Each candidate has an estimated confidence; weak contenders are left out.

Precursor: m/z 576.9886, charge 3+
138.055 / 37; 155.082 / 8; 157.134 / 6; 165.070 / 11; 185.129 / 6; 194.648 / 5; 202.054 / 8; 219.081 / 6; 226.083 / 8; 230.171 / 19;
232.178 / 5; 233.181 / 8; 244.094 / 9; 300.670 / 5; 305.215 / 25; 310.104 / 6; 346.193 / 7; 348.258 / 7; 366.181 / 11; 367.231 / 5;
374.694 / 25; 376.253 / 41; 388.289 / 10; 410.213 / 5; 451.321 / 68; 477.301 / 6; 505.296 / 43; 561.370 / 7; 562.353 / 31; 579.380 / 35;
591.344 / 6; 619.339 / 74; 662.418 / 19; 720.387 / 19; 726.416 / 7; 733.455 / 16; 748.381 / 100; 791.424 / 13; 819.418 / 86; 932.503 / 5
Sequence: [+304.2071]-AENEALAM[+15.9949]QK[+304.2071]
Match probability: 99%
Modifications: a TMTpro tag on the N-terminus, oxidation on M8 and a TMTpro tag on K10; Formula: C61[13C]14H127N15[15N]4O24S; Explained intensity: 79%; Bonds covered: 9 of 9; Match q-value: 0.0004; Source protein: B-cell receptor-associated protein (Bcap31, A0A0G2JXK2); Precursor neutral mass: 1727.944 Da; Stretches of unproven order: none
Fragment matches: {"b4": 748.381, "b5": 819.418, "b3": 619.339, "y1": 451.321, "b2": 505.296, "b1": 376.253, "y2": 579.380, "y2-NH3": 562.353, "whole tag": 305.215, "y3-CH4SO": 662.418, "a4": 720.387, "y4-CH4SO": 733.455, "a5": 791.424, "internal EN": 244.094, "internal EN-H2O": 226.083, "a1": 348.258, "y3": 726.416, "y2-H2O": 561.370, "internal AL-CO": 157.134, "internal AM[+15.9949]": 219.081, "internal AL": 185.129, "a3": 591.344, "a2": 477.301, "b6": 932.503}

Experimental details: Taxon: Rattus norvegicus. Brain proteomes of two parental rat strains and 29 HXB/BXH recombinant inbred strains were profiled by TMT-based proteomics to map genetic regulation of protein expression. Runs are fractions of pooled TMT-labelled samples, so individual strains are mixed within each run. Conditions of this sample: material: whole brain. Peptides were generated by digestion with trypsin. Which instrument and fragmentation? Orbitrap Fusion and HCD.